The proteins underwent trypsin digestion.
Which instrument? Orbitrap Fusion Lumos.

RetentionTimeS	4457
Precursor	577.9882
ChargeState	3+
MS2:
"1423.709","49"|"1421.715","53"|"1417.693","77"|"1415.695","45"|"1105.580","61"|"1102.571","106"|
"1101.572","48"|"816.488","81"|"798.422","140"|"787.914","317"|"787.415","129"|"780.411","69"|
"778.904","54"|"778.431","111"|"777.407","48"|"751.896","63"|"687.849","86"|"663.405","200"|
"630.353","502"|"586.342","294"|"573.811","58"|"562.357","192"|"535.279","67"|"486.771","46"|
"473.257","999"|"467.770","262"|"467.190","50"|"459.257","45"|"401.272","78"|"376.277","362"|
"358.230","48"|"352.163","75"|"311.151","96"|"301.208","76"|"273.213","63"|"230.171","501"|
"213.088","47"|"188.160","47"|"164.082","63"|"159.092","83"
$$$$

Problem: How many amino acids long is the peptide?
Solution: 11 amino acid residues.

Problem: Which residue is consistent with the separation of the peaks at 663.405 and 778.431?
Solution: The step is 115.026; aspartate (D) has residue mass 115.027 and matches it.

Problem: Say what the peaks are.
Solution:
376.277,y(1) +K[+229.1629]
562.357,y(2) +W
663.405,y(3) +T
778.431,y(4) +D
467.770,y(5)^2 +R
573.811,y(7)^2 +PD
630.353,y(8)^2 +L
301.208,b(1) +[+229.1629]-A
358.230,b(2) +G
473.257,b(3) +D
586.342,b(4) +L
798.422,b(6) +PD
535.279,b(8)^2 +RD
459.257,y(5)-17^2
780.411,b(6)-18
273.213,a(1)
213.088,internal PD
159.092,imm(W)
230.171,intact tag

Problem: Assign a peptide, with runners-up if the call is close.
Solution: [+229.1629]-AGDLPDRDTWK[+229.1629]
How sure: very strong

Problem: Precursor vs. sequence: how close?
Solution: The calculated m/z equals 577.9859; accordingly, the error equals +4.1 ppm.